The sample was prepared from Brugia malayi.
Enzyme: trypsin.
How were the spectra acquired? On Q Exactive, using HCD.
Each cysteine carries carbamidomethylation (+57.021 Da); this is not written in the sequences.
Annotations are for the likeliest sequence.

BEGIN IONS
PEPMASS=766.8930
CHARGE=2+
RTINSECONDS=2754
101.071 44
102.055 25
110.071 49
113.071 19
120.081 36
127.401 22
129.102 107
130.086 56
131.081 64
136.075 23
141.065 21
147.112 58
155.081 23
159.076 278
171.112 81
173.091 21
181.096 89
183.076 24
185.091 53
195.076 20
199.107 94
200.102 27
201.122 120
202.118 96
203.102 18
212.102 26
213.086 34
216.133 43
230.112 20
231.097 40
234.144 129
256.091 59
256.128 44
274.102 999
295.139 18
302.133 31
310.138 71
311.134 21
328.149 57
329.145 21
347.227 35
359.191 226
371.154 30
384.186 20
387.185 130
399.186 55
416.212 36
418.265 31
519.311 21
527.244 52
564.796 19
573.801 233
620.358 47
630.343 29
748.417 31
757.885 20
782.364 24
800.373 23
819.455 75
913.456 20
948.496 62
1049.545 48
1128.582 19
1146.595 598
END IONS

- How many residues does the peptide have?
  Number of residues: 15.

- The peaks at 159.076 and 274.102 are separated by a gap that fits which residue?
  The observed gap, 115.026, agrees with the residue mass of aspartate (D), 115.027.

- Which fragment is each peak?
  147.11 y1
234.14 y2
347.23 y3
418.27 y4
519.31 y5
620.36 y6
748.42 y7
819.46 y8
948.50 y9
1049.55 y10
1146.60 y11
573.80 y11(2+)
630.34 y12(2+)
159.08 b2
274.10 b3
387.19 b4
129.10 y1-H2O
130.09 y1-NH3
216.13 y2-H2O
1128.58 y11-H2O
564.80 y11-H2O(2+)
141.07 b2-H2O
256.09 b3-H2O
131.08 a2
359.19 a4
757.89 precursor-H2O(2+)
155.08 internal-TA-H2O
171.11 internal-PT-CO
173.09 internal-TA
181.10 internal-PT-H2O
185.09 internal-TT-H2O
199.11 internal-PT
200.10 internal-AQ
201.12 internal-IS
202.12 internal-QT-CO
203.10 internal-TT
212.10 internal-QT-H2O
213.09 internal-TE-H2O
230.11 internal-QT
231.10 internal-TE
302.13 internal-TEA
310.14 internal-PTE-H2O
311.13 internal-EAQ-H2O
328.15 internal-PTE
329.15 internal-EAQ
399.19 internal-PTEA
527.24 internal-PTEAQ
101.07 immonium Q
102.06 immonium E

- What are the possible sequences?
  TGDIPTEAQTTAISK (prob. 99%)

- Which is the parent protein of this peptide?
  Citrate synthase (bma-cts-1, A0A0H5S3C9), residues 179 to 193.